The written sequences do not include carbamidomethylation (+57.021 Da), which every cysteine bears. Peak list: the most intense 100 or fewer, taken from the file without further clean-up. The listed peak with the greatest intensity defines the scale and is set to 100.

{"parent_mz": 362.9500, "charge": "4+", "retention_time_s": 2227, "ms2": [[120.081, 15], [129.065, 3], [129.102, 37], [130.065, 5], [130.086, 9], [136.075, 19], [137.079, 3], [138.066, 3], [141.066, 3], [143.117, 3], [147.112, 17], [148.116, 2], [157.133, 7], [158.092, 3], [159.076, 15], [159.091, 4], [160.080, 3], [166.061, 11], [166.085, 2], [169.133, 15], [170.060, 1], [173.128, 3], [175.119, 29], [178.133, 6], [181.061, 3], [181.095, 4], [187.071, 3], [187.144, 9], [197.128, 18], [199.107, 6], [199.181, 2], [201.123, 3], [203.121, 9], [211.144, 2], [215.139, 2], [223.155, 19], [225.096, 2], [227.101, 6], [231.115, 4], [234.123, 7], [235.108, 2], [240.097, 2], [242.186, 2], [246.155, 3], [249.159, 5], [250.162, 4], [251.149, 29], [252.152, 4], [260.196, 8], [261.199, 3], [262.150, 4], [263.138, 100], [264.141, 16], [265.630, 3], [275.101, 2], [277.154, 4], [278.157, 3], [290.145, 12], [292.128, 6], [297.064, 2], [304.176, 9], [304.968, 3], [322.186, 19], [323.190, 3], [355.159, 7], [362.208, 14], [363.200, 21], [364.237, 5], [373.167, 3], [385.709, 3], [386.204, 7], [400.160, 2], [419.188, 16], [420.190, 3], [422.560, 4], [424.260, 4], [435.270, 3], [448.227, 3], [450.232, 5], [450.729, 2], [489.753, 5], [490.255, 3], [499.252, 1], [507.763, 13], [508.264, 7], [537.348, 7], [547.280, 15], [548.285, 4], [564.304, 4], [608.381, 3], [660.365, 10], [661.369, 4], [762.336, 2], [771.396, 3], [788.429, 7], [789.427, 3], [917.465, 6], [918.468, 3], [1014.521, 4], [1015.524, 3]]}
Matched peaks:
- y_1, 175.12
- y_2, 290.15
- y_3, 419.19
- y_4, 547.28
- y_5, 660.37
- y_6, 788.43
- y_7, 917.47
- y_8, 1014.52
- y_8++, 507.76
- y_9++, 564.30
- b_3, 322.19
- b_4, 435.27
- y_1-NH3, 158.09
- y_4-NH3++, 265.63
- y_6-NH3, 771.40
- y_6-H2O++, 385.71
- y_7-H2O++, 450.23
- y_8-NH3++, 499.25
- b_3-H2O, 304.18
- a_2, 157.13
- PEQ internal, 355.16
- b_3 isotope, 323.19
- y_3 isotope, 420.19
- y_8++ isotope, 508.26
- y_4 isotope, 548.29
- y_5 isotope, 661.37
- y_6 isotope, 789.43
- y_7 isotope, 918.47
- y_8 isotope, 1015.52
Plausible peptides:
1. AIHLPEQLKEDR (confident)
Share of listed intensity explained: 27% | Backbone bonds with an ion: 9 of 11 | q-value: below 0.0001 | Protein match: Testis-expressed protein 10 (Tex10, Q3URQ0) | Residues: 37-48

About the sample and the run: Species sampled: Mus musculus. Sample details: material: male germ cells; fraction: fraction 1. The enzyme used for digestion was trypsin. The fragmentation method was HCD, and the measurements were made on Q Exactive HF.